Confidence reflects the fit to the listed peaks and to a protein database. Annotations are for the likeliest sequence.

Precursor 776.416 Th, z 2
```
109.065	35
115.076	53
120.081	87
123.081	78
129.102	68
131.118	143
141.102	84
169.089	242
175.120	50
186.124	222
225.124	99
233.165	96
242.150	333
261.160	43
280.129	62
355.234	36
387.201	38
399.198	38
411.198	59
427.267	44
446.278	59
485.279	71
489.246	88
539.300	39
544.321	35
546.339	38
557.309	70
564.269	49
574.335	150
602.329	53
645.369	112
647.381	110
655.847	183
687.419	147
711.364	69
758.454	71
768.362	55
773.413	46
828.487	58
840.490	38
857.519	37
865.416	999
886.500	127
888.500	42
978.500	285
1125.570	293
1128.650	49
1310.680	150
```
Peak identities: y1 +R at 175.120, y6 at 564.269, y8 +GF at 768.362, y9 +P at 865.416, y10 +L at 978.500, y11 +F at 1125.570, y12 +K(cam) at 1310.680, y12^2+ at 655.847, b2 +IQ at 242.150, b3 +K(cam) at 427.267, b4 +F at 574.335, b5 +L at 687.419, y13-NH3^2+ at 711.364, b2-NH3 at 225.124, b4-NH3 at 557.309, a4 at 546.339, internal-FL-CO at 233.165, internal-FL at 261.160, internal-K(cam)FL at 446.278, Imm-F at 120.081
Match: IQK(cam)FLPGFSSGASR
Posterior probability: 0.90
Molecular formula: C70H110N20O20
Calculated monoisotopic mass: 1550.8205 Da
Intensity explained: 61%
Observed mass: 1550.817 Da

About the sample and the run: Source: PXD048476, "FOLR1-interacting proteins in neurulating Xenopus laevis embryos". The analysed material came from Xenopus laevis. Digestion protease: trypsin. Acquisition instrument: Q Exactive.